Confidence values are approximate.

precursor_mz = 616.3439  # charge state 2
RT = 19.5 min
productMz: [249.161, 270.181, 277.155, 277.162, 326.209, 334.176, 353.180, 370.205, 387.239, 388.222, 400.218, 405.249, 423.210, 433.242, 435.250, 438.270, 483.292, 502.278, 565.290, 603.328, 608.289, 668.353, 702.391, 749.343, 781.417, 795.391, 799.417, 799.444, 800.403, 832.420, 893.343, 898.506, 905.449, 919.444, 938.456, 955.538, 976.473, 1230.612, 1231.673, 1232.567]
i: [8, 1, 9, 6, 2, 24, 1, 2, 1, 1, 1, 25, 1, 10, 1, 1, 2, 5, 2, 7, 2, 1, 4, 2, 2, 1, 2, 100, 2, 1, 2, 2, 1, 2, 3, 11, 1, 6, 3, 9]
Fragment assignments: y4 = 502.278, y5 = 603.328, y6 = 702.391, y7 = 799.444, y8 = 898.506, y9 = 955.538, b2 = 277.155, b3 = 334.176, b4 = 433.242, a2 = 249.161, a4 = 405.249, parent = 1231.673, LGV internal = 270.181
Candidate peptides:
* YLGVPVTPVMR [99%]
Modified residues: none
Molecular formula: C57H94N14O14S
Bonds covered: 6 of 10
Source protein: Phosphoesterase RecJ domain protein (Amuc_0750, B2UQ51)
Position in protein: 147-157
Species: Akkermansia muciniphila
Order not fixed by the main ion series: Y1-L2, P8-R11

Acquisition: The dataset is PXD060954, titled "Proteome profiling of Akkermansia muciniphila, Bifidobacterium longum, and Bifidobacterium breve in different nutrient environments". The sample under study is from Akkermansia muciniphila ATCC BAA-835. Experimental condition: strain: ATCC BAA-835; treatment: monoculture; medium: BHI base medium; material: cell pellet; time: 24 h. Peptides were produced with trypsin as the protease. The data come from timsTOF Pro.